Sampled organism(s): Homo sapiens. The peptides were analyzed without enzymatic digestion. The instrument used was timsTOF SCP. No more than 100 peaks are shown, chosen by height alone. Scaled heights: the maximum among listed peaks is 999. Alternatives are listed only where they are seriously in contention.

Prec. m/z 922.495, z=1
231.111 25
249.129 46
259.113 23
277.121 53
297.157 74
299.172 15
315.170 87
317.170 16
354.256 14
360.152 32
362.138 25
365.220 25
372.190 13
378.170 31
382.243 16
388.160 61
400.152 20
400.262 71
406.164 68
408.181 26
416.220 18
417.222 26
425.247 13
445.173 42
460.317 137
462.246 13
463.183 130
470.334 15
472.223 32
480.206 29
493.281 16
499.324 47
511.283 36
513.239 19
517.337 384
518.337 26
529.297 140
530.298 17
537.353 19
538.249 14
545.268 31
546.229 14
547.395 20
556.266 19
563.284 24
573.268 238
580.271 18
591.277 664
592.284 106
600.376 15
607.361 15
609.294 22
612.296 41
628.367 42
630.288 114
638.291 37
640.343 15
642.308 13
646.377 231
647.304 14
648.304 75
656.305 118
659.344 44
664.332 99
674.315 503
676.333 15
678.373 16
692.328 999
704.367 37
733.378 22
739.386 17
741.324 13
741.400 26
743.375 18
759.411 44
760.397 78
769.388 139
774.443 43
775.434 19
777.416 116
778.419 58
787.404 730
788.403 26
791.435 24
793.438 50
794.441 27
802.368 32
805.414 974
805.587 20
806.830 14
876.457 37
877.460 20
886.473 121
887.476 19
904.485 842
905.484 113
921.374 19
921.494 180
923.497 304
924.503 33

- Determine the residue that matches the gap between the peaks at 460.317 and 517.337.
  Gap of 57.020 observed, consistent with residue mass 57.021 for glycine (G).

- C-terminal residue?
  Valine, written V.

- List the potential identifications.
  EFEGKTLV - 99%

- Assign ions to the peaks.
  692.328 (b6+), 805.414 (b7+), 904.485 (precursor-H2O+), 787.404 (b7-H2O+), 591.277 (b5+), 674.315 (b6-H2O+), 517.337 (y5+), 573.268 (b5-H2O+), 646.377 (y6+), 460.317 (y4+), 463.183 (b4+), 777.416 (a7+), 905.484 (precursor-H2O+ isotope), 592.284 (b5+ isotope), 664.332 (a6+), 315.170 (internal-EGK), 297.157 (internal-EGK-H2O), 400.262 (internal-GKTL), 406.164 (b3+), 778.419 (a7+ isotope), 277.121 (b2+), 793.438 (y7+), 499.324 (y5-H2O+), 249.129 (a2+), 445.173 (b4-H2O+), 628.367 (y6-H2O+), 378.170 (a3+), 794.441 (y7+ isotope), 788.403 (b7-H2O+ isotope), 518.337 (y5+ isotope), 563.284 (a5+), 775.434 (y7-H2O+), 416.220 (internal-EGKT)

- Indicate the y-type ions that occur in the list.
  y4, y5, y6 and y7.

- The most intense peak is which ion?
  What appears at m/z 692.328 is b6+, namely the first 6 residues (EFEGKT), charge 1+.

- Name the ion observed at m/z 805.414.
  m/z 805.414 = b7+; the first 7 residues (EFEGKTL), charge 1+.

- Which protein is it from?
  Putative heat shock protein HSP 90-alpha A4 (HSP90AA4P, Q58FG1), residues 243 to 250; it is shared, with other genes numbering 1.